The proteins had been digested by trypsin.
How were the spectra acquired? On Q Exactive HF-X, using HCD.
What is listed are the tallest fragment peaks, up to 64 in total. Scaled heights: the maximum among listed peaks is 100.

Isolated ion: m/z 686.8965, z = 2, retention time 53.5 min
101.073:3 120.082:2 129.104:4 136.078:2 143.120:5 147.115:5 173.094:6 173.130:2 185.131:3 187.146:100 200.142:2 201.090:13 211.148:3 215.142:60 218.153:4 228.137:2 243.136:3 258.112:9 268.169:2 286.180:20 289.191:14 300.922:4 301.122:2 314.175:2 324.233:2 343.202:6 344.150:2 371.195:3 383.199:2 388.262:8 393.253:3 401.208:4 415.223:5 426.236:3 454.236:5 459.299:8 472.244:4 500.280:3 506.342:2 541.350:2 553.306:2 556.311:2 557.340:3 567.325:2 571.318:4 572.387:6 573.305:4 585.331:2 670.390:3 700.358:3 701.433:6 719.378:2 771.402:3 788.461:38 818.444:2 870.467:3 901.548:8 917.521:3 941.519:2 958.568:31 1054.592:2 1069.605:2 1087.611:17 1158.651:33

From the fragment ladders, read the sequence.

From precursor m/z 686.8965 and charge 2+, the neutral mass comes to 1371.778 Da.

Take water plus a proton (19.018) as the start and read the y series from the C-terminus:
y1 147.115: +128.097 = K
y2 218.153: +71.038 = A
y3 289.191: +71.038 = A
y4 388.262: +99.071 = V
y5 459.299: +71.037 = A
y6 572.387: +113.088 = L/I
y7 701.433: +129.046 = E
y8 788.461: +87.028 = S
y9 901.548: +113.087 = L/I
y10 958.568: +57.020 = G
y11 1087.611: +129.043 = E
y12 1158.651: +71.040 = A
Delta (MH+ - last y): 214.13 = a gap that may be L/I + T (this step gives no order)

b ions read from the N-terminal end; the starting point is a proton (1.007):
b2 215.142: +214.135 = a gap that may be L/I + T (this step gives no order)
b3 286.180: +71.038 = A
b4 415.223: +129.043 = E
b5 472.244: +57.021 = G
b6 585.331: +113.087 = L/I

Putting the steps together: <gap 214.135>AEGLSELAVAAK. This is not a full sequence. Read L as L or I.

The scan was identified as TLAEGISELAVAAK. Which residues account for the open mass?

TL accounts for the 214.135 gap (calc. 214.132).
The peptide's calculated mass is 1371.761 Da.

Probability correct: 99%
Fragment matches: {"129.10": "y1-H2O", "147.12": "y1", "173.09": "int(AE-CO)", "185.13": "int(LA)", "187.15": "a2", "200.14": "y2-H2O", "201.09": "int(AE)", "215.14": "b2", "218.15": "y2", "243.14": "int(EL)", "258.11": "int(AEG)", "268.17": "b3-H2O", "286.18": "b3", "289.19": "y3", "314.18": "int(LAE)", "371.20": "int(LAEG)", "388.26": "y4", "401.21": "int(SELA)", "415.22": "b4", "454.24": "b5-H2O", "459.30": "y5", "472.24": "b5", "557.34": "a6", "567.33": "b6-H2O", "571.32": "y12-NH3++", "572.39": "y6", "585.33": "b6", "701.43": "y7", "788.46": "y8", "901.55": "y9", "958.57": "y10", "1069.61": "y11-H2O", "1087.61": "y11", "1158.65": "y12"}